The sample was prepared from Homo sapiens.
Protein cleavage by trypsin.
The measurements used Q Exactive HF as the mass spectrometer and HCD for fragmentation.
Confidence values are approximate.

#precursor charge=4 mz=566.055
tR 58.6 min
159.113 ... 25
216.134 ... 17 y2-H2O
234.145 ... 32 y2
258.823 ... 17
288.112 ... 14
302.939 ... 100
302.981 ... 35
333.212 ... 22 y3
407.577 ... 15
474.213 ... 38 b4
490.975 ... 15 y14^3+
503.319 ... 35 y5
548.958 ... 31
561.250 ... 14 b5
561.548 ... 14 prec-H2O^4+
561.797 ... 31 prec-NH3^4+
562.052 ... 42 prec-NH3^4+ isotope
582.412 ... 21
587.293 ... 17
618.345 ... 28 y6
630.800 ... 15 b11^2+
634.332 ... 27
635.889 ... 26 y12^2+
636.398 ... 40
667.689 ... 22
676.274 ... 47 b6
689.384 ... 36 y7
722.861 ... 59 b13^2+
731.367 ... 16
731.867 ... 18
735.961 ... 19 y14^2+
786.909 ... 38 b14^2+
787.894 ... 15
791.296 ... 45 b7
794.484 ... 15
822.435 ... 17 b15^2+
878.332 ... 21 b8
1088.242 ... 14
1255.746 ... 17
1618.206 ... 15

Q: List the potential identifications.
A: RMGESDDSILRLAKADGIVSK
Assignment confidence: 99%
Alternatives: -

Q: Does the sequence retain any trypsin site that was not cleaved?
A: 3 in total, after R1, R11 and K14.

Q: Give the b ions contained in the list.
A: b4, b5, b6, b7, b8, b11, b13, b14 and b15.